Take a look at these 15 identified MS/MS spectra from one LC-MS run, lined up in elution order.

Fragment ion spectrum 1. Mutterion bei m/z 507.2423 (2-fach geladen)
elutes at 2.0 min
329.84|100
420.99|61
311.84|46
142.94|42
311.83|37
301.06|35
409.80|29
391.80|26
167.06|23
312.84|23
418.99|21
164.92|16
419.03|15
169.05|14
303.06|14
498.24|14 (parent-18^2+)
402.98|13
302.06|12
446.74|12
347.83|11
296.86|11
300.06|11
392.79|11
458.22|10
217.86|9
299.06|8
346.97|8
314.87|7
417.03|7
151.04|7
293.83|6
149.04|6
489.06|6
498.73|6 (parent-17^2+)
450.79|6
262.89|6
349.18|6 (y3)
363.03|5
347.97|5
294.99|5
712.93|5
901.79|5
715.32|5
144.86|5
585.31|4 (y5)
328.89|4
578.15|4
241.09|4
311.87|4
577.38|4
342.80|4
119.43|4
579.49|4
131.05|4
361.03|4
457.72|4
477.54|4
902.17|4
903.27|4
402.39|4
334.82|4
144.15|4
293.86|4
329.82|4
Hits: {"QNADVHSSR": "90%"}
Share of listed intensity explained: 4%
Measured neutral mass: 1012.470 Da

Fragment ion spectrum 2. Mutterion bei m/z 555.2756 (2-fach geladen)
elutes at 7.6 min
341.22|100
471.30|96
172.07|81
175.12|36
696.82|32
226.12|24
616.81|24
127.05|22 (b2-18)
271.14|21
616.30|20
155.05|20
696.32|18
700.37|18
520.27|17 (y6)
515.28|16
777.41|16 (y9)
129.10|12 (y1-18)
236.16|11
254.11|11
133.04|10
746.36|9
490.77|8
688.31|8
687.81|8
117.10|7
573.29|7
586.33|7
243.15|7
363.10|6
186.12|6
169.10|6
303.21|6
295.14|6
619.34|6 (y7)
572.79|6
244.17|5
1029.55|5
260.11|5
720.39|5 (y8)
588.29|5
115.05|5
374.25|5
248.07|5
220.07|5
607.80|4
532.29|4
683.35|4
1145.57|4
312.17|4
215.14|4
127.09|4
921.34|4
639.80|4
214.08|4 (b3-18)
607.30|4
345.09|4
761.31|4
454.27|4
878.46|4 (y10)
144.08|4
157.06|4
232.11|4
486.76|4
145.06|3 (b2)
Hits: {"GSSTGTVGASGTK": "90%"}
Share of listed intensity explained: 11%
Measured neutral mass: 1108.537 Da

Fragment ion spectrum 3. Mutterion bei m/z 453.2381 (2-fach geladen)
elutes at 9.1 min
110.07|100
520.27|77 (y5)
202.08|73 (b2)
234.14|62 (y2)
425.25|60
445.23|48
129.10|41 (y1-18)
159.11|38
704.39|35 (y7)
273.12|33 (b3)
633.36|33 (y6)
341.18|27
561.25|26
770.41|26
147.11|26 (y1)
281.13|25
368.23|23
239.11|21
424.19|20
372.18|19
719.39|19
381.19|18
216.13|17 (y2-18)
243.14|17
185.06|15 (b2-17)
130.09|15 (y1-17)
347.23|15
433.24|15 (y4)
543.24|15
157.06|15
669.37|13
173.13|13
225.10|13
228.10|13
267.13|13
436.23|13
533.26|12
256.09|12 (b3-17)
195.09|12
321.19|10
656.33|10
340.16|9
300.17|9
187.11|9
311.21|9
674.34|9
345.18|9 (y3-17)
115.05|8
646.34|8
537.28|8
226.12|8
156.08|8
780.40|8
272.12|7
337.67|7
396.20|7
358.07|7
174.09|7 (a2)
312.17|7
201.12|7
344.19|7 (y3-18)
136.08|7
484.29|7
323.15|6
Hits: {"SNALSAQSK": "99%"}
Share of listed intensity explained: 37%
Measured neutral mass: 904.462 Da

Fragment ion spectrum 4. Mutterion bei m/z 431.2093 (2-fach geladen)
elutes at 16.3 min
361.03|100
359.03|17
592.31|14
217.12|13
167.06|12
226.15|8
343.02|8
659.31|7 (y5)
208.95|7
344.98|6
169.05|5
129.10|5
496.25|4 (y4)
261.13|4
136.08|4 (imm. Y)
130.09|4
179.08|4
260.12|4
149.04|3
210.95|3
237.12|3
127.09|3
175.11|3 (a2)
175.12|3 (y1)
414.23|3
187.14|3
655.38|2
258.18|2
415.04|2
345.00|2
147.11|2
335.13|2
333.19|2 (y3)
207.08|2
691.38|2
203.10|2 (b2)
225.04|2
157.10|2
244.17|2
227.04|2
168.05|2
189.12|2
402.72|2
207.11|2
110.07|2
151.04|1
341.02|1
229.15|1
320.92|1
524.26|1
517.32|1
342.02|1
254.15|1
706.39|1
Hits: {"TTYYASR": "90%"}
Share of listed intensity explained: 8%
Measured neutral mass: 860.404 Da

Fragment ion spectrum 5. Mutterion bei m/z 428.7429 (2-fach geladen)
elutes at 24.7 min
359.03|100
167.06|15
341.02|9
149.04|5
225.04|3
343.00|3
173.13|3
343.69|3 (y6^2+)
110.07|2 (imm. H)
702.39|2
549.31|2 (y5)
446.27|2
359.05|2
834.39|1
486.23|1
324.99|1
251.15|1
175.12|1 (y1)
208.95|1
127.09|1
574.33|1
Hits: {"AVHGFAVR": "90%"}
Share of listed intensity explained: 5%
Measured neutral mass: 855.471 Da

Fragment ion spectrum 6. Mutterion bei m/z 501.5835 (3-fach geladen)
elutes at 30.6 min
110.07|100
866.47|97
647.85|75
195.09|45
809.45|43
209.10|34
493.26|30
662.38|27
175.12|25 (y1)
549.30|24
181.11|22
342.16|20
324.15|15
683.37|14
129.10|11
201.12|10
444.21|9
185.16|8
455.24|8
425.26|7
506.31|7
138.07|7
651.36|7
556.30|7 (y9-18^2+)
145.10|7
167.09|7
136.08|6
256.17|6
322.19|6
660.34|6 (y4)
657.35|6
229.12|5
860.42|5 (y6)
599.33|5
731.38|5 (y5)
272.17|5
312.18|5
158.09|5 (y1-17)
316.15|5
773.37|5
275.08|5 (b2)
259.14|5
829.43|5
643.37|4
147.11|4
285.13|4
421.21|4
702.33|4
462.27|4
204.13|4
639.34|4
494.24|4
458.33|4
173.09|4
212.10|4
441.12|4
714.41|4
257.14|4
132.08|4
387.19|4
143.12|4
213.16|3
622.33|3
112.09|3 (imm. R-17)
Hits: {"NC(cam)VVGIEANEK(gg)R": "90%"}
Share of listed intensity explained: 7%
Measured neutral mass: 1501.729 Da
Likely also present: HGFISSVTR, 2+, precursor 502.27. Ions: 195.09 b2 | 342.16 b3 | 455.24 b4 | 462.27 y4 | 549.30 y5 | 662.38 y6 | 809.45 y7 | 866.47 y8

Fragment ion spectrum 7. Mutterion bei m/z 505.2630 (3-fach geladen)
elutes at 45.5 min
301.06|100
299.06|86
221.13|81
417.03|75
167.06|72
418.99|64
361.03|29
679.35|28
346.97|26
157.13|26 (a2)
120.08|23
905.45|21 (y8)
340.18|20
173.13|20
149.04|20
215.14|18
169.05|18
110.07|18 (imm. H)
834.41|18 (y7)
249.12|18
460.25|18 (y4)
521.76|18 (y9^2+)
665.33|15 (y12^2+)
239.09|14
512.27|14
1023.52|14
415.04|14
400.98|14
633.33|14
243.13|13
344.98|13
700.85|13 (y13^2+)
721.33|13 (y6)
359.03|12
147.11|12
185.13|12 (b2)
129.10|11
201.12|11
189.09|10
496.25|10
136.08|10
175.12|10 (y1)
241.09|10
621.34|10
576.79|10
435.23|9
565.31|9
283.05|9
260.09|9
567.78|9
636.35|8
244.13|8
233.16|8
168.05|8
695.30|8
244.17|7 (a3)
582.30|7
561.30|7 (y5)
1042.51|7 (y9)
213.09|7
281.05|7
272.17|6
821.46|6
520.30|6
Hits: {"LASSLHALC(cam)TPSTR": "90%"}
Share of listed intensity explained: 16%
Measured neutral mass: 1512.767 Da
Likely also present: TFLESDSLTHHVK, 3+, precursor 505.26. Ions: 147.11 y1 | 249.12 b2 | 520.30 y4 | 621.34 y5 | 821.46 y7 | 1023.52 y9

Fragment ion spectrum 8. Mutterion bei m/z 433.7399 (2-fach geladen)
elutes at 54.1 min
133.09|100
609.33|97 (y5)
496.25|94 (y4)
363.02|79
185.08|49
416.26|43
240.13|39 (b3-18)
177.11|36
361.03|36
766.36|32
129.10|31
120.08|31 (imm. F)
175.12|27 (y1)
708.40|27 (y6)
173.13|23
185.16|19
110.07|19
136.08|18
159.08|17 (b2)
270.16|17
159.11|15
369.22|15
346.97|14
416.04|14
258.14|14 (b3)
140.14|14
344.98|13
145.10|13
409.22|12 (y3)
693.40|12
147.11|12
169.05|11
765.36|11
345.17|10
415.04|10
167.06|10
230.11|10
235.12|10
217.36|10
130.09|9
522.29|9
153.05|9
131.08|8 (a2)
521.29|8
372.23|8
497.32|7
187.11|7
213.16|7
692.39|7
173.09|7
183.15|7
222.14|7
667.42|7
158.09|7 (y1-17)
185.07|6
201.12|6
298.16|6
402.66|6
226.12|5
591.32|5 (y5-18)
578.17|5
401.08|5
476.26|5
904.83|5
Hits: {"ASVLSSFR": "99%"}
Share of listed intensity explained: 31%
Measured neutral mass: 865.465 Da

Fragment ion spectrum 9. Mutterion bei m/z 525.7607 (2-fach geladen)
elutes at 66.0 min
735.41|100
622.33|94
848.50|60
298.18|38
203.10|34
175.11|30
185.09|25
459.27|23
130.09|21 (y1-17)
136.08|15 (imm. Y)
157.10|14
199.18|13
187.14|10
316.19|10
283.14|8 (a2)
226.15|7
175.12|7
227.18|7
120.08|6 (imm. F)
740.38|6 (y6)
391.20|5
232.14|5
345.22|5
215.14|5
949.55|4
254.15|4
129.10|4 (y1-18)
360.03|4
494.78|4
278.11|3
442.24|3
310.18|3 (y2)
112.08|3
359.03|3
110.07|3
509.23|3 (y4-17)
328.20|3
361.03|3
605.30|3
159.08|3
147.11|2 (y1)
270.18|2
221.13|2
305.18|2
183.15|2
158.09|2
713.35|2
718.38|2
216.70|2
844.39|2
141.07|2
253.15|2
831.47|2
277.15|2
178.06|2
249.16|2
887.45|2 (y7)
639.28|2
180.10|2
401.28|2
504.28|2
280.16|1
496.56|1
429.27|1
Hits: {"YFTLSEYK": "90%"}
Share of listed intensity explained: 11%
Measured neutral mass: 1049.507 Da
Likely also present: TTILYNLGR, 2+, precursor 525.80. Ions: 175.12 y1 | 203.10 b2 | 232.14 y2 | 316.19 b3 | 345.22 y3 | 429.27 b4 | 459.27 y4 | 622.33 y5 | 735.41 y6 | 848.50 y7 | 949.55 y8

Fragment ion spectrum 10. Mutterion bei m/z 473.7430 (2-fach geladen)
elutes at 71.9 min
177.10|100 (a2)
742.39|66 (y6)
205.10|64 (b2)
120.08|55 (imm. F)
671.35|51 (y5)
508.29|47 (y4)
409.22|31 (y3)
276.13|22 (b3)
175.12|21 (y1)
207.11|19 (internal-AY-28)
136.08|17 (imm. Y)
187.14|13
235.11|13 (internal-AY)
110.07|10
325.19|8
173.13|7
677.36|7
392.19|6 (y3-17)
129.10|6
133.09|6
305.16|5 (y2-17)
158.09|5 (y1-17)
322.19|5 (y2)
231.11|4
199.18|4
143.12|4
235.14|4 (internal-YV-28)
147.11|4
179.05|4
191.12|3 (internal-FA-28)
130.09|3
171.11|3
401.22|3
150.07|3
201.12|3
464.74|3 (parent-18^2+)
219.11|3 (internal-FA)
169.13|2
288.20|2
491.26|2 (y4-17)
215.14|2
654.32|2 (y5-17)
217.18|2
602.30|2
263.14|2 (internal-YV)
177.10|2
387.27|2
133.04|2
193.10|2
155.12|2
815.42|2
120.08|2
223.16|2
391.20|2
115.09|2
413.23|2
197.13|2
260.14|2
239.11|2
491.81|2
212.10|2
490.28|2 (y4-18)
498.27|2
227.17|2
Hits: {"GFAYVSFR": "99%"}
Share of listed intensity explained: 80%
Measured neutral mass: 945.471 Da

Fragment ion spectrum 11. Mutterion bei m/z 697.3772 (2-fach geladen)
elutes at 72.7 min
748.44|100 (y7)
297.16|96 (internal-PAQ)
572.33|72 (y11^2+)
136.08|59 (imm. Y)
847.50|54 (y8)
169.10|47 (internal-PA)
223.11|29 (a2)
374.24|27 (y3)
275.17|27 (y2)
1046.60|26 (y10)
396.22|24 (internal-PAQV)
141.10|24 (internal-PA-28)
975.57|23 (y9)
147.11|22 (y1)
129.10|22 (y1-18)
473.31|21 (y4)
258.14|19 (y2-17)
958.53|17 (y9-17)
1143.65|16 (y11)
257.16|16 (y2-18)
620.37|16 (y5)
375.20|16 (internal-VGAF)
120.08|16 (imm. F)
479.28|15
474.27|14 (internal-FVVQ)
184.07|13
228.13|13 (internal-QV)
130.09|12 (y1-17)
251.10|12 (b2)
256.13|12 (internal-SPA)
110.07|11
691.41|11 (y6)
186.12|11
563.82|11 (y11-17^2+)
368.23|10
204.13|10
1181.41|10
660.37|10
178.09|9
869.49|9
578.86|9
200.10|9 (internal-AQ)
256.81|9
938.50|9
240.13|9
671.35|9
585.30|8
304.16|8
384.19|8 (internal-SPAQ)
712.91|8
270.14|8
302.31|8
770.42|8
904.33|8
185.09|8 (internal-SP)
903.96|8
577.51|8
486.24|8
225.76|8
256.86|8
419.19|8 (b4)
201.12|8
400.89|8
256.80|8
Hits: {"YSPAQVGAFVVQK": "99%"}
Share of listed intensity explained: 77%
Measured neutral mass: 1392.740 Da

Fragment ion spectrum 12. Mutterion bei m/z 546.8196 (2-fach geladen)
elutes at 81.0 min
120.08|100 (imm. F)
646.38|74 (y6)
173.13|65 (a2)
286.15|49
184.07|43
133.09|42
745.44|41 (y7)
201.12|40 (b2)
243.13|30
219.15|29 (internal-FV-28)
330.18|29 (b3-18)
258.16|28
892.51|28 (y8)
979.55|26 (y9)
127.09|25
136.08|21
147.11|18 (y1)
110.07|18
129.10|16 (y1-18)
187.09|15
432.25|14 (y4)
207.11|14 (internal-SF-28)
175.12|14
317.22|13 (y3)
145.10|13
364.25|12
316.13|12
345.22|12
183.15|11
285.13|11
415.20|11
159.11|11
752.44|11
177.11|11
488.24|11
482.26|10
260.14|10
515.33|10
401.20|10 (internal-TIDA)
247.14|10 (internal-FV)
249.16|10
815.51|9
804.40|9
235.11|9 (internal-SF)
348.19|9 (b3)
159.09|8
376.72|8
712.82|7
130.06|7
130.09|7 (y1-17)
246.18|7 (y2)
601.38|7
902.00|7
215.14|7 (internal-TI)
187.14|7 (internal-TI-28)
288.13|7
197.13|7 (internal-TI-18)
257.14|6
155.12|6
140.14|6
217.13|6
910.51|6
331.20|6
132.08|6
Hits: {"LSFVTIDAVK": "99%"}
Share of listed intensity explained: 51%
Measured neutral mass: 1091.625 Da

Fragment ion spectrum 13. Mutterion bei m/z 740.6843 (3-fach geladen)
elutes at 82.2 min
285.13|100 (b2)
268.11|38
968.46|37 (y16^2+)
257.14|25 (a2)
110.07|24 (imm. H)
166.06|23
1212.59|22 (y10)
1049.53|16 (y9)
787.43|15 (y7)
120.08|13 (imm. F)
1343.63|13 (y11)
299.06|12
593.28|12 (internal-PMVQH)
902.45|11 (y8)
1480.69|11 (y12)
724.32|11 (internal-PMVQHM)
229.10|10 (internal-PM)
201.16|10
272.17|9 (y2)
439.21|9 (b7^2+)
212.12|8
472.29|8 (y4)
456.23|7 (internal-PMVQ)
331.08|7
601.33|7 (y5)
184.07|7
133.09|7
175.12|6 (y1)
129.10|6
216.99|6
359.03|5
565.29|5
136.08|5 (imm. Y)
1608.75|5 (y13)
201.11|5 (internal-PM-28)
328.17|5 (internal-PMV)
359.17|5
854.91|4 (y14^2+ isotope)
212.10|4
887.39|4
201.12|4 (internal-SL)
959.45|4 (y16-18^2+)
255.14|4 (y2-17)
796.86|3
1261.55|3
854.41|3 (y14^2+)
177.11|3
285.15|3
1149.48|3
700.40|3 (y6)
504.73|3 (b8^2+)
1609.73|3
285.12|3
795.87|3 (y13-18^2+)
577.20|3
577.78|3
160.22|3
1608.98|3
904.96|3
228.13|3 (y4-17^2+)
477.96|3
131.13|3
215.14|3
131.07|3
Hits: {"FHPMVQHMYFDSVESLPR": "99%"}
Share of listed intensity explained: 68%
Measured neutral mass: 2219.031 Da

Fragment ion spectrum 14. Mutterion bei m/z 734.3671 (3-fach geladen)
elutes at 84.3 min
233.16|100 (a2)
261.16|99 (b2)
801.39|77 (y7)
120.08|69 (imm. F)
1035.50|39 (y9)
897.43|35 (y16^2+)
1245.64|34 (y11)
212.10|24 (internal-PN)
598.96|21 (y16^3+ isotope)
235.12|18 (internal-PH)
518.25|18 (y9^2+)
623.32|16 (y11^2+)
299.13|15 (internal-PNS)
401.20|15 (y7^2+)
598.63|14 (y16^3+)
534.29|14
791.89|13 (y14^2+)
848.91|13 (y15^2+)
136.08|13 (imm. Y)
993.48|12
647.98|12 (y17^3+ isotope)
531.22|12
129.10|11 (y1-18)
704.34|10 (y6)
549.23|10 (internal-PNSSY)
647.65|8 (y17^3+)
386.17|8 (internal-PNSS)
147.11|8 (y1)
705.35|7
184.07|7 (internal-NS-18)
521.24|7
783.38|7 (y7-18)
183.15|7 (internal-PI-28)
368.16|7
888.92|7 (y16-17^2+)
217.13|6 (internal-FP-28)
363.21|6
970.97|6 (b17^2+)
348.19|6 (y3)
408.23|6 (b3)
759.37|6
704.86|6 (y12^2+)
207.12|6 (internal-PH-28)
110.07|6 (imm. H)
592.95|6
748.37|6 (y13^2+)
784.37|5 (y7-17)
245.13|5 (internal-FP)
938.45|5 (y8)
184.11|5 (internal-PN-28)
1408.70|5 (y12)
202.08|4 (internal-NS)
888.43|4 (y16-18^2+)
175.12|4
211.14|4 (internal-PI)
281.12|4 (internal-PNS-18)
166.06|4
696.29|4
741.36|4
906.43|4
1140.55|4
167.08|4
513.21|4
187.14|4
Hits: {"FLFPNSSYPIPHPPQMSNK": "99%"}
Share of listed intensity explained: 88%
Measured neutral mass: 2200.079 Da

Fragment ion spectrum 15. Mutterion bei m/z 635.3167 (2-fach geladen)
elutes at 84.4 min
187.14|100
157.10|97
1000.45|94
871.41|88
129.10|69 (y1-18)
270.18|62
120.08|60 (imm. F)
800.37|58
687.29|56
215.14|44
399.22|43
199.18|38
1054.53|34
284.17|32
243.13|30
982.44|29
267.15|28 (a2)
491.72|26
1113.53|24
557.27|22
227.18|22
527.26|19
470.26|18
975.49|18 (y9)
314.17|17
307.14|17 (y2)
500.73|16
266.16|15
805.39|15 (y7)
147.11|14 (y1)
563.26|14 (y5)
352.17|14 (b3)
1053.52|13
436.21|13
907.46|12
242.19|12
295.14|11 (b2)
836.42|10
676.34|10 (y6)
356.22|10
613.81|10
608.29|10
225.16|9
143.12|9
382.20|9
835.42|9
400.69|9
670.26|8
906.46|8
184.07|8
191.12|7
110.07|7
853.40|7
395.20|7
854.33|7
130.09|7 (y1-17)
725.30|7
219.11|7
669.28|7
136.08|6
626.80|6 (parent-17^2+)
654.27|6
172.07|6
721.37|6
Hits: {"FFGIELGAQC(cam)K": "90%"}
Share of listed intensity explained: 19%
Measured neutral mass: 1268.619 Da

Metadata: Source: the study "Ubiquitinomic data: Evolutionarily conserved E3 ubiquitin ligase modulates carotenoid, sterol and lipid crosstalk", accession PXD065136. Taxonomy: Phaffia rhodozyma. Recorded for this sample: strain: CBS 6938; material: cells; time: 12 h culture; extract: K-ε-GG ubiquitin remnant peptide enrichment. The protease used was trypsin. MS/MS on Q Exactive HF-X, fragmentation by HCD.